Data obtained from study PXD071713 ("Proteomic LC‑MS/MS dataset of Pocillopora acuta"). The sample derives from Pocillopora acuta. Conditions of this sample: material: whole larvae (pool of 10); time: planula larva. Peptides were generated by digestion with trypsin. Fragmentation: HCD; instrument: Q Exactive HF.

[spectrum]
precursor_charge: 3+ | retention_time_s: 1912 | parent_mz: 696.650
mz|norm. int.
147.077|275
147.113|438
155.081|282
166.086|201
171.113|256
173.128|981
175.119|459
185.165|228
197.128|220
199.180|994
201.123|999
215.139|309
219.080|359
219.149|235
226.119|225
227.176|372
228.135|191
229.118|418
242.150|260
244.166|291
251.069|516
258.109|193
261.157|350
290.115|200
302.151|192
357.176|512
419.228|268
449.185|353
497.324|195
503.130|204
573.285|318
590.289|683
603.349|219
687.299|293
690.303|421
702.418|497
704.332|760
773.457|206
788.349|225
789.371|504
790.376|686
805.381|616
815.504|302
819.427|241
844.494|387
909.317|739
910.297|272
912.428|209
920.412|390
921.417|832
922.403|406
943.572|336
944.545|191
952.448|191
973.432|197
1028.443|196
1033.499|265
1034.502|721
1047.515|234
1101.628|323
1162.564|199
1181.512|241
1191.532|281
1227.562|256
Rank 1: IIPGFM[+15.9949]CQGGDFTNGNGTGGK at M+1
Assignment confidence: 55%
Also possible: IIP[+15.9949]GFMCQGGDFTNGNGTGGK at M+1 (prob. 30%)
Too few site-determining ions to place the modification firmly.
Observed mass: 2086.928 Da (M+1 peak)
Matched peaks under the best match: 147.11 y1, 199.18 a2, 227.18 b2, 261.16 y3, 302.15 int PGF, 419.23 y5, 449.19 int PGFM[+15.9949], 590.29 y7, 687.30 y8-NH3, 704.33 y8, 788.35 y9-NH3, 805.38 y9, 952.45 y10, 1181.51 y13